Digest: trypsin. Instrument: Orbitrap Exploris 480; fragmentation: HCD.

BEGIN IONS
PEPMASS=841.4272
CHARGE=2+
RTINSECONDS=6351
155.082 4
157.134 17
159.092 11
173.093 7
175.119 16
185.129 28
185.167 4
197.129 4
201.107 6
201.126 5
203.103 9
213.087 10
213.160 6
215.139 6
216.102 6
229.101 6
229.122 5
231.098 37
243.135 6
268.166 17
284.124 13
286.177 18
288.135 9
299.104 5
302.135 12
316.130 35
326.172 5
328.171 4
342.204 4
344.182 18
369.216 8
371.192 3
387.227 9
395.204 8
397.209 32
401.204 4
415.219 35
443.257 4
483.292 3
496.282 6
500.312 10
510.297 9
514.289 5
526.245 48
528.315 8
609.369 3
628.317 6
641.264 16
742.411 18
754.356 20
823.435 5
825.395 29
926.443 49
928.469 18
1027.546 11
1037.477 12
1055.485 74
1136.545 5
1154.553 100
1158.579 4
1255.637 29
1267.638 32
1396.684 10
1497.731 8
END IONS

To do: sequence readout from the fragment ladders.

The precursor appears at m/z 841.4272 with charge 2+; its neutral mass is 1680.840 Da.

y ladder as read from the C-terminus, with water plus a proton (19.018) as the base:
y1 175.119: +156.101 = R
y3 395.204: +220.085 = possibly G + Y
y4 526.245: +131.041 = M
y6 754.356: +228.111 = possibly D + L/I, or E + V, or M + P
y7 825.395: +71.039 = A
y8 926.443: +101.048 = T
y9 1055.485: +129.042 = E
y10 1154.553: +99.068 = V
y11 1267.638: +113.085 = L/I
y12 1396.684: +129.046 = E
y13 1497.731: +101.047 = T
Interval from the last y ion to the full peptide (MH+): 184.12 = possibly A + L/I

b series | from N-terminus | start H+ (1.007):
b2 185.129: +184.122 = possibly A + L/I
b3 286.177: +101.048 = T
b4 415.219: +129.042 = E

Reading, N- to C-terminus: <gap 184.122>TELVETA<gap 228.111>M<gap 220.085>R (unresolved stretches are given as masses). Leu and Ile weigh the same, so both are written L.

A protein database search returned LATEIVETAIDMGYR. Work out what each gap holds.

- LA: calculated 184.121, observed 184.122
- ID: calculated 228.111, observed 228.111
- GY: calculated 220.085, observed 220.085
Total: 1680.839 Da calculated, 1680.840 Da from the precursor.

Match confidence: confident
Assignments: 175.12 [y_1] | 395.20 [y_3] | 526.25 [y_4] | 754.36 [y_6] | 825.40 [y_7] | 926.44 [y_8] | 1055.49 [y_9] | 1154.55 [y_10] | 1267.64 [y_11] | 1396.68 [y_12] | 1497.73 [y_13] | 185.13 [b_2] | 286.18 [b_3] | 415.22 [b_4] | 1037.48 [y_9-H2O] | 1136.55 [y_10-H2O] | 268.17 [b_3-H2O] | 397.21 [b_4-H2O] | 510.30 [b_5-H2O] | 157.13 [a_2] | 387.23 [a_4] | 155.08 [internal-AT-H2O] | 173.09 [internal-AT] | 185.17 [internal-IV-CO] | 203.10 [internal-TE-CO] | 213.09 [internal-TE-H2O] | 213.16 [internal-IV] | 215.14 [internal-EI-CO] | 231.10 [internal-TE] | 243.14 [internal-EI] | 284.12 [internal-ATE-H2O] | 302.14 [internal-ATE] | 326.17 [internal-TEI-H2O] | 342.20 [internal-EIV] | 344.18 [internal-TEI] | 401.20 [internal-VETA]
Probably co-isolated: WEIPMVGEPELANAK/2 at m/z 842.43, with 316.13 [b_2] | 742.41 [y_7] | 928.47 [y_9] | 1027.55 [y_10] | 1158.58 [y_11] | 1255.64 [y_12]